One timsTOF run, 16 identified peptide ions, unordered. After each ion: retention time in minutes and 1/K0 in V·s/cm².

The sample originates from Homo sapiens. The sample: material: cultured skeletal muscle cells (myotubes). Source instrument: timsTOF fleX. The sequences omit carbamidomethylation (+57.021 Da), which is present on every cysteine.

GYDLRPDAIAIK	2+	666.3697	25.9	0.883
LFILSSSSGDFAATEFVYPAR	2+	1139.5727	51.8	1.126
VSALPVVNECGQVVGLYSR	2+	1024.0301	37.5	1.066
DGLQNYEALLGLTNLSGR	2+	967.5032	54.5	1.042
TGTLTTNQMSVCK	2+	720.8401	15.4	0.903
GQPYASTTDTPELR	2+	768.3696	18.1	0.938
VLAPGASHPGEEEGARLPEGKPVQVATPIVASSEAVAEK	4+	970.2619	28.6	1.024
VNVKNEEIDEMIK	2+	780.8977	21.6	0.954
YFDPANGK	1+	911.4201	12.1	1.227
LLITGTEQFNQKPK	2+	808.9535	21.1	1.046
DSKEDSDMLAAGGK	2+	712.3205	11.4	0.878
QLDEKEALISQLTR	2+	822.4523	28.5	0.982
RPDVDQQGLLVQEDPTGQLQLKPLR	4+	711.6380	33.0	0.878
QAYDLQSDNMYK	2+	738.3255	19.1	0.929
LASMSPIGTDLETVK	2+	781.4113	31.5	0.954
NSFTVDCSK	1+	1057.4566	11.2	1.267